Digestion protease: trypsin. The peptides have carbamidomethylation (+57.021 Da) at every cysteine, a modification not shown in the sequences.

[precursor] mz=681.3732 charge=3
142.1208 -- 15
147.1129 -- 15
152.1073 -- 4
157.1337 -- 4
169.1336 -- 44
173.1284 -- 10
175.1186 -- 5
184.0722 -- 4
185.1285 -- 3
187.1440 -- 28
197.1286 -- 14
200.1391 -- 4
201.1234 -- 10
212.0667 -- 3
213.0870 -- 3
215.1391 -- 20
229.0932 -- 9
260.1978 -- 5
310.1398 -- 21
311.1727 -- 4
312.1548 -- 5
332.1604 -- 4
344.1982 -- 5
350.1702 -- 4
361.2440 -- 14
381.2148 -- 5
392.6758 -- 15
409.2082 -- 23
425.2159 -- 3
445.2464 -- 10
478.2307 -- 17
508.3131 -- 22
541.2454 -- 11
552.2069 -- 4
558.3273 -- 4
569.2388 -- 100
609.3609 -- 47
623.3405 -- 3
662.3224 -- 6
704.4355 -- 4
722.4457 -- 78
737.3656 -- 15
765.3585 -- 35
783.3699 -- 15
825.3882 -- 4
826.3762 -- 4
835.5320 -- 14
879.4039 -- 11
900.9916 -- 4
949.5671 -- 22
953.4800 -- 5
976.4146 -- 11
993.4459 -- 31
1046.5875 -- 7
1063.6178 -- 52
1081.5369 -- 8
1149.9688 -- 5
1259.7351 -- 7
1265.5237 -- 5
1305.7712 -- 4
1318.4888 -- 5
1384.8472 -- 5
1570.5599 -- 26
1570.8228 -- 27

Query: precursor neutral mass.
Result 2041.098 Da; calc: (m/z − 1.00728) × 3.

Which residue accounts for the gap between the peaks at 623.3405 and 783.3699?
The gap amounts to 160.0294; the matching residue is cysteine (C) with carbamidomethylation at residue mass 160.0306.

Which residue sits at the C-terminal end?
K = lysine.

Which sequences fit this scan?
- ITPPDVCPVNNLLTFTIK, 0.99

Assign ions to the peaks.
ion	m/z
y1	147.1129
a2	187.1440
b2-H2O	197.1286
PD internal	213.0870
b2	215.1391
NN internal	229.0932
y2	260.1978
PPD internal	310.1398
PVN internal	311.1727
PDV internal	312.1548
TFT-H2O internal	332.1604
TFT internal	350.1702
y3	361.2440
PPDV internal	409.2082
PVNN internal	425.2159
y4	508.3131
PPDVC internal	569.2388
y5	609.3609
b6	623.3405
y6-H2O	704.4355
y6	722.4457
b7-H2O	765.3585
b7	783.3699
y7	835.5320
y8	949.5671
y9-NH3	1046.5875
y9	1063.6178
y11	1259.7351